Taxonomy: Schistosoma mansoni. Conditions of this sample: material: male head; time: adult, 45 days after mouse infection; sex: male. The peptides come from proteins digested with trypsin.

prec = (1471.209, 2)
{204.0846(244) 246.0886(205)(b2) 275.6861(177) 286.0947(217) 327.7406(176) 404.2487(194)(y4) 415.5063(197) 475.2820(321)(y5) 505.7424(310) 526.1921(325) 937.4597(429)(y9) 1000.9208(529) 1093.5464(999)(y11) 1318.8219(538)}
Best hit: NMITGTSQADC[Carbamidomethyl]AMLIVAAGVGEFEAGISK - tentative, 60% or something unlisted - tentative, 40%
Precursor neutral mass: 2940.403 Da